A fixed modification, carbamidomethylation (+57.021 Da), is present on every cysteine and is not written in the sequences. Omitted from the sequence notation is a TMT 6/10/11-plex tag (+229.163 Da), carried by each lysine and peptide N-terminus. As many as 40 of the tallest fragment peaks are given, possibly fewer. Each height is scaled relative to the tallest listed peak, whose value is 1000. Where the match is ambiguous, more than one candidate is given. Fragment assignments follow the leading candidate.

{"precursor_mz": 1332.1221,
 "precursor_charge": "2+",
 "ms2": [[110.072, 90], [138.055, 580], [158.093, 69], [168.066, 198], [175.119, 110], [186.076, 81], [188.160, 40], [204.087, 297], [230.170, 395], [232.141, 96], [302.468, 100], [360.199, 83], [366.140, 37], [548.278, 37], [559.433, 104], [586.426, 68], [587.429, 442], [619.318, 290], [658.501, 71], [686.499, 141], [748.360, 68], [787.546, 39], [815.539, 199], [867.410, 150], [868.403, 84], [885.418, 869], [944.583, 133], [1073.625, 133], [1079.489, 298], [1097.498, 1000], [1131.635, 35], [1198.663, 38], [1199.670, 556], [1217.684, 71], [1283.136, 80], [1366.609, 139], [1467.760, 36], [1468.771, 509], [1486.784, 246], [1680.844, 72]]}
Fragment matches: y1 175.119, y2 232.141, y3 360.199, y5 548.278, y6 619.318, y7 748.360, y8 885.418, y10 1097.498, y13 1366.609, b1 587.429, b2 686.499, b3 815.539, b4 944.583, b5 1073.625, y1-NH3 158.093, y8-H2O 867.410, y10-H2O 1079.489, b7-H3PO4 1199.670, b10-H3PO4 1468.771, b12-H3PO4 1680.844, a1 559.433, a2 658.501, a3 787.546, prec-H3PO4 2+ 1283.136, imm. H 110.072, cleaved tag 230.170, y8-H2O isotope 868.403
Candidate: KVEEEGS[Phospho]PGDPDHEASTQGR
Confidence: near certain, 99%
Alternative assignments: n/a
PTMs: phosphorylation on S7 | Molecular formula: C101[13C]8H174N29[15N]2O44P | Precursor mass error: +0.7 ppm | Matched intensity: 77% | Bond coverage: 14 of 19 | From protein: Opioid growth factor receptor (OGFR, Q9NZT2) | Precursor neutral mass: 2662.230 Da

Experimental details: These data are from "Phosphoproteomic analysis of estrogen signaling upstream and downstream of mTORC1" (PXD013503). The specimen is from Homo sapiens. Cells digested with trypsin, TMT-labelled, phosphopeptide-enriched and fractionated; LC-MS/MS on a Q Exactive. Conditions of this sample: strain: MCF-7; material: cells; mixed conditions: estrogen; estrogen plus rapamycin. The mass spectrometer was Q Exactive.